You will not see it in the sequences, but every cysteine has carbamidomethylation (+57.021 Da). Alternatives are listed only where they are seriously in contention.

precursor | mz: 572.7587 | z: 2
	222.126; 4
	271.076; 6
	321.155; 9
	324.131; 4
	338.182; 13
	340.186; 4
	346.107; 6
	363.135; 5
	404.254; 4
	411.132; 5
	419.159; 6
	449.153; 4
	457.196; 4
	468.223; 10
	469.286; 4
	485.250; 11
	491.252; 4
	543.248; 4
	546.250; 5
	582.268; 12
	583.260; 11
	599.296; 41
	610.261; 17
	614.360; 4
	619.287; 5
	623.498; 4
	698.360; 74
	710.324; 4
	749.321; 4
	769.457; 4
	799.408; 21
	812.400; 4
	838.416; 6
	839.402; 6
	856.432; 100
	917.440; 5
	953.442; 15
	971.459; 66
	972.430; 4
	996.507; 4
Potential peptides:
#1 [+42.0106]-MDGTVNFYR, probability 0.99
PTMs: acetylation on the N-terminus
Theoretical neutral mass: 1143.5019 Da
Error: +0.8 ppm
Matched intensity: 76%
Bonds covered: 7 of 8
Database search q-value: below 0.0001
Precursor neutral mass: 1143.503 Da
Peak labels: 271.08 = b2-H2O, 321.16 = y2-NH3, 338.18 = y2, 346.11 = b3, 468.22 = y3-NH3, 485.25 = y3, 582.27 = y4-NH3, 599.30 = y4, 698.36 = y5, 799.41 = y6, 838.42 = y7-H2O, 839.40 = y7-NH3, 856.43 = y7, 953.44 = y8-H2O, 971.46 = y8

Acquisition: Enzymatic digestion was performed using trypsin. Measured on timsTOF Pro.